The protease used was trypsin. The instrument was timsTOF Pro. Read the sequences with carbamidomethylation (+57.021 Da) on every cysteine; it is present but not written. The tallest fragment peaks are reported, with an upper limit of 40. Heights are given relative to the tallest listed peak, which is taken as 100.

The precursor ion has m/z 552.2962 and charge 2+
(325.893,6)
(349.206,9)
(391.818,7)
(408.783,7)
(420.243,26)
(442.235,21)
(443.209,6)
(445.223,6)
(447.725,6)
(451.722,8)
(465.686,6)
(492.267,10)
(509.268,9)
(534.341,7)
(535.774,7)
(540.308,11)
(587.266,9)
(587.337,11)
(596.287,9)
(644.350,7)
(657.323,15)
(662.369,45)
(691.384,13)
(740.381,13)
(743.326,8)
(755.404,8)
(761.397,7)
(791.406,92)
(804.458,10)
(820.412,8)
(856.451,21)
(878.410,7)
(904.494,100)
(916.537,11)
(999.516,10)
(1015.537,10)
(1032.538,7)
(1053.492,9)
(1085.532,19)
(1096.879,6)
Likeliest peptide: AQLEEIATTK, confident, 99%
Formula: C47H82N12O18 | Monoisotopic mass: 1102.5870 Da | Mass error: -8.3 ppm | Intensity explained: 58% | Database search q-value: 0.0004 | Stretches of unproven order: E5-I6, T9-K10
Fragment annotation: 349.206: y3; 420.243: y4; 442.235: b4; 443.209: internal EEIA; 644.350: y6-H2O; 662.369: y6; 755.404: b7; 791.406: y7; 856.451: b8; 904.494: y8; 1015.537: y9-NH3; 1032.538: y9